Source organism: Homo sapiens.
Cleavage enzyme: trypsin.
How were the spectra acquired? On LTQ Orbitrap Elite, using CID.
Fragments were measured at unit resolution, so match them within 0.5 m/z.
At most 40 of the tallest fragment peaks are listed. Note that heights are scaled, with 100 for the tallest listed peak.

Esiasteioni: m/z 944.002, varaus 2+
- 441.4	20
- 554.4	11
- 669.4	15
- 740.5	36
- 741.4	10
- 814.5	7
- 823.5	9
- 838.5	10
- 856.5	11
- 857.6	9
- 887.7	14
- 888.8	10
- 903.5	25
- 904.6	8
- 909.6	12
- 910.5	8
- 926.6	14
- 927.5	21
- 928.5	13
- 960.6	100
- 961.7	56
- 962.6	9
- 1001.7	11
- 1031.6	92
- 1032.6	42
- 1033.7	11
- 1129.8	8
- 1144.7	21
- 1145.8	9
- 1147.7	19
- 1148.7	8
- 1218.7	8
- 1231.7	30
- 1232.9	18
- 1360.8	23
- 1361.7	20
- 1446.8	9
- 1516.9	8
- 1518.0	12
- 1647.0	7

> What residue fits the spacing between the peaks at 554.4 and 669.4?
Observed difference: 115.0. Matching residue: aspartate (D). Residue mass: 115.0.

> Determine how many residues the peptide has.
A total of 17 residues.

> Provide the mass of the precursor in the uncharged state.
That works out to 1885.989 Da: (m/z − 1.00728) × 2.

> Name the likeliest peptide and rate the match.
  IQEGVESLAGYADIFLR[Label:13C(6)] (0.99)

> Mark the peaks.
441.4 -> y3+; 554.4 -> y4+; 669.4 -> y5+; 740.5 -> y6+; 903.5 -> y7+; 960.6 -> y8+; 1031.6 -> y9+; 1144.7 -> y10+; 1231.7 -> y11+; 1360.8 -> y12+; 1516.9 -> y14+; 823.5 -> y15++; 887.7 -> y16++; 856.5 -> b8+; 927.5 -> b9+; 1147.7 -> b11+; 1218.7 -> b12+; 1446.8 -> b14+; 814.5 -> y15-H2O++; 838.5 -> b8-H2O+; 909.6 -> b9-H2O+; 741.4 -> y6+ isotope; 904.6 -> y7+ isotope; 928.5 -> b9+ isotope; 961.7 -> y8+ isotope; 1032.6 -> y9+ isotope; 1145.8 -> y10+ isotope; 1148.7 -> b11+ isotope; 1232.9 -> y11+ isotope; 1361.7 -> y12+ isotope

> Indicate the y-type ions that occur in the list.
y3, y4, y5, y6, y7, y8, y9, y10, y11, y12, y14, y15 and y16.

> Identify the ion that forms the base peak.
At m/z 960.6: y8+, corresponding to the last 8 residues (GYADIFLR), charge 1+.

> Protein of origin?
Propionyl-CoA carboxylase beta chain, mitochondrial (PCCB, P05166), residues 166 to 182.